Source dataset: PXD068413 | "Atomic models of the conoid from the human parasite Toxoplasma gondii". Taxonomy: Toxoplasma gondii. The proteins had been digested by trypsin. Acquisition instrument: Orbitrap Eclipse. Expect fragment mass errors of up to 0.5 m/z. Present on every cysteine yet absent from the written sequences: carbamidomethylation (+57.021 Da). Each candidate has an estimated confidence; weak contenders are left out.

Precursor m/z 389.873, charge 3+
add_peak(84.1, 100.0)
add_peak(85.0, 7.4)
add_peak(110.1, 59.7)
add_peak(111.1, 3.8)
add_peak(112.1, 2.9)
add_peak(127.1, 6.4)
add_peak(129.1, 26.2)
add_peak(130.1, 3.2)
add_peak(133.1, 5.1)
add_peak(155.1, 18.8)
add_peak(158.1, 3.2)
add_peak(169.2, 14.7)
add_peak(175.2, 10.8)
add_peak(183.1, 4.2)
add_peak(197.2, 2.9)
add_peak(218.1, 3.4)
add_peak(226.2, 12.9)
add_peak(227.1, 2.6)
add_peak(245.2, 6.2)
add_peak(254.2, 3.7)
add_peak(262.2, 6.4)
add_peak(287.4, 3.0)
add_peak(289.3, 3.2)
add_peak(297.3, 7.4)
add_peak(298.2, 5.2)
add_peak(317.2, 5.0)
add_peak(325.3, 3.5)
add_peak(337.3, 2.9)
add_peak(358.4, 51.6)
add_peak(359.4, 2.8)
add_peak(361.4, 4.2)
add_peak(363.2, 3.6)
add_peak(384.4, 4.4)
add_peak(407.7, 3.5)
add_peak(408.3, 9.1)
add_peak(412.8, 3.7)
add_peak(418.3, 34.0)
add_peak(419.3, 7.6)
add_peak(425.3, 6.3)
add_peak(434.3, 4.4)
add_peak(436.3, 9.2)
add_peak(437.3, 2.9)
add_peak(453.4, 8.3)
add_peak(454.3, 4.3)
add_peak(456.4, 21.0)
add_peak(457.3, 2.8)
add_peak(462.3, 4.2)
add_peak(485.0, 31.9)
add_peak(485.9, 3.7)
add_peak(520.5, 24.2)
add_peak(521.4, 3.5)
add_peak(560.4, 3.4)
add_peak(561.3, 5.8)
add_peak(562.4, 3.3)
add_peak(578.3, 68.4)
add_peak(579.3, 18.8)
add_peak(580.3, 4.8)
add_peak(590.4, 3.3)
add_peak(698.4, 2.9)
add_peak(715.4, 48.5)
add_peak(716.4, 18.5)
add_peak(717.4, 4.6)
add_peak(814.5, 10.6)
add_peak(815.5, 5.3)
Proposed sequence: KAGPVHCGVSR
Confidence: high
Other candidates: -
Calculated mass: 1166.5979 Da
Explained intensity: 61%
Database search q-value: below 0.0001
Protein's organism: Toxoplasma gondii
Measured neutral mass: 1166.597 Da
Order not shown by the fragments: none
Assignments:
* 110.1 = H immonium
* 129.1 = b3^2
* 175.2 = y1
* 183.1 = b2-NH3
* 262.2 = y2
* 337.3 = b4-NH3
* 358.4 = y6^2
* 361.4 = y3
* 418.3 = y4
* 419.3 = y4+i
* 436.3 = b5-NH3
* 437.3 = b5-NH3+i
* 453.4 = b5
* 456.4 = y8^2
* 485.0 = y9^2
* 520.5 = y10^2
* 560.4 = y5-H2O
* 578.3 = y5
* 579.3 = y5+i
* 590.4 = b6
* 715.4 = y6
* 716.4 = y6+i
* 814.5 = y7
* 815.5 = y7+i